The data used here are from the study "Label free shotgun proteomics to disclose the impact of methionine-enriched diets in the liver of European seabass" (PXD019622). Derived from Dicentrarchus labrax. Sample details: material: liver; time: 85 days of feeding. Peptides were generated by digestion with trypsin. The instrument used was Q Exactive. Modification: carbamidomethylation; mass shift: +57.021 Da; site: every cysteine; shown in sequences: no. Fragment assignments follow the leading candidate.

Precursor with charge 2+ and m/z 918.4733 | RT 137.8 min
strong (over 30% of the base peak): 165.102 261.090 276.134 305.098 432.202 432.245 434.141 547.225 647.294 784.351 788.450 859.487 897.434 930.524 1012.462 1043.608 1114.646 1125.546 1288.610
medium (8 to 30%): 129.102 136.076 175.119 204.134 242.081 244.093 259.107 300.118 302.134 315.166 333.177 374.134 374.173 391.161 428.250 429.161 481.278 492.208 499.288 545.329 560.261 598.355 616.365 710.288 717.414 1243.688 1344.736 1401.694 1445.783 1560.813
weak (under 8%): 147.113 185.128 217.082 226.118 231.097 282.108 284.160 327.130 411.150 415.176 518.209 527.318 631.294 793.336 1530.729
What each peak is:
ion	m/z
y1-18	129.102
y1	147.113
int(AL)	185.128
y2	204.134
int(DT)	217.082
int(TE)	231.097
int(QD)	244.093
b2-17	259.107
b2	276.134
int(TEA)	302.134
y3-18	315.166
y3	333.177
b3-17	374.134
b3	391.161
y4	432.245
b4	492.208
y5-18	527.318
y5	545.329
y6-18	598.355
y6	616.365
y7	717.414
y8	788.450
b7	793.336
y9	859.487
y10	930.524
y11	1043.608
y12	1114.646
y13	1243.688
y14	1344.736
y15	1445.783
y16	1560.813
Matches:
1. FQDTTEALAAATALVEGK (99%)
Modifications: none; Monoisotopic mass: 1834.9313 Da; Explained intensity: 46%; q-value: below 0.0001; Protein match: Nucleolar protein 58 (nop58, A0A8C4H7H3); Residues: 50-67; Precursor neutral mass: 1834.932 Da; Stretches of unproven order: F1-Q2